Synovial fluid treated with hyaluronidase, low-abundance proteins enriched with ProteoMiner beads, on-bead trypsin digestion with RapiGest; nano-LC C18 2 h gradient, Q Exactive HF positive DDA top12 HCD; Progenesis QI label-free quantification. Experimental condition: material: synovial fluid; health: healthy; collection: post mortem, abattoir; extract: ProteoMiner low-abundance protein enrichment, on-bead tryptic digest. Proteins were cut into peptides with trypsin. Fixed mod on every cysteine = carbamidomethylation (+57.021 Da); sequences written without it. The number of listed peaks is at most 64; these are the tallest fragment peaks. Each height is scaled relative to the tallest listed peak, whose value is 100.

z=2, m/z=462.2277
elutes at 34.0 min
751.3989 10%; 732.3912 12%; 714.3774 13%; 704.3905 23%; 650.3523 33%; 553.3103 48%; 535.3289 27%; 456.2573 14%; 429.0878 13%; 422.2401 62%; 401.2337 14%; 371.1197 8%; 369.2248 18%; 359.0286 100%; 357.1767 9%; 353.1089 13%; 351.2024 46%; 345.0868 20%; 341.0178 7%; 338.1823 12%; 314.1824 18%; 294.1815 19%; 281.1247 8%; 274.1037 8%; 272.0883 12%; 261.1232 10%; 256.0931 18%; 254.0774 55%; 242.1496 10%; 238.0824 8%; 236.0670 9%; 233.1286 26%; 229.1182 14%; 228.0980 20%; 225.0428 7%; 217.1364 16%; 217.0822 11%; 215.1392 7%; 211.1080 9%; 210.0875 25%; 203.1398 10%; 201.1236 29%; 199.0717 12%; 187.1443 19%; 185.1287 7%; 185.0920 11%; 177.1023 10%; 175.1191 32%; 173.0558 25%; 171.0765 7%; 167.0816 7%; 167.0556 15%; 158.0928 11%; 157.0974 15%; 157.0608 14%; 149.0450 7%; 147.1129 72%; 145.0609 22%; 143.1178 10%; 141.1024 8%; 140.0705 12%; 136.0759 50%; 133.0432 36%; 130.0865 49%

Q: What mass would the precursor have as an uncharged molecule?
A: 922.441 Da. Working: subtract the proton mass 1.00728 from the m/z, then multiply by 2.

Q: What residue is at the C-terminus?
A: K, lysine.

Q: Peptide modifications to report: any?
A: No, none to report.

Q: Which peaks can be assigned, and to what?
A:
* 130.0865 = y1-NH3
* 145.0609 = a2
* 147.1129 = y1
* 173.0558 = b2
* 242.1496 = internal IAG
* 256.0931 = b3-H2O
* 274.1037 = b3
* 294.1815 = y2
* 351.2024 = y3
* 357.1767 = internal DIAG
* 371.1197 = b4-H2O
* 422.2401 = y4
* 535.3289 = y5
* 650.3523 = y6
* 751.3989 = y7

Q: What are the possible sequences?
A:
1. DGTDIAGFK - 99%

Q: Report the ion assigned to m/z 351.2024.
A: The signal at m/z 351.2024 is annotated y3: the last 3 residues (GFK), charge 1+.

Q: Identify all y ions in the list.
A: y1, y2, y3, y4, y5, y6 and y7.

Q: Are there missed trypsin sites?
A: None were missed.

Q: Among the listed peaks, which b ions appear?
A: b2 and b3.